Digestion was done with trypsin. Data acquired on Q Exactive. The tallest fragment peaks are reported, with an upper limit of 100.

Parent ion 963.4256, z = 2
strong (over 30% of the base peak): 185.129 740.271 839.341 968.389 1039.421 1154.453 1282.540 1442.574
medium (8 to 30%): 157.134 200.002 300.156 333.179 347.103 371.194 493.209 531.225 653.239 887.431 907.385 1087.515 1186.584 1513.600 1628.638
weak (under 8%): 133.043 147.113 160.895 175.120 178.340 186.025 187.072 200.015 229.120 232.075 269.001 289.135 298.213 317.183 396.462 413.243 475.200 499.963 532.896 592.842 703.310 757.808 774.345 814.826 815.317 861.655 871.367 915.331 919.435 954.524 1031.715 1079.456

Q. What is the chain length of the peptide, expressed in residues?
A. 17 residues.

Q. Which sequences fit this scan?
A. IALDAC(cam)KDAEVSC(cam)C(cam)GEK
Confidence: secure, 99%

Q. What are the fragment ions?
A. y10 1154.45, y6 740.27, y11 1282.54, y12 1442.57, y7 839.34, b2 185.13, y9 1039.42, y8 968.39, y5 653.24, y14 1628.64, internal-ALD 300.16, internal-ALDA 371.19, y4 493.21, y13 1513.60, internal-DAC(cam) 347.10, a2 157.13, y3 333.18, b8 887.43, b11 1186.58, b10 1087.52, y15++ 871.37, b4 413.24, y14++ 814.83, y4-H2O 475.20, internal-AC(cam) 232.08, Imm-C(cam) 133.04, b3 298.21, internal-LD 229.12, internal-C(cam)K 289.14, y1 147.11, internal-DA 187.07

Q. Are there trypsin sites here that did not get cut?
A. Uncut after K7; total 1.

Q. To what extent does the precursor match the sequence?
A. Taking 963.4237 as the calculated m/z, the error equals +2.0 ppm.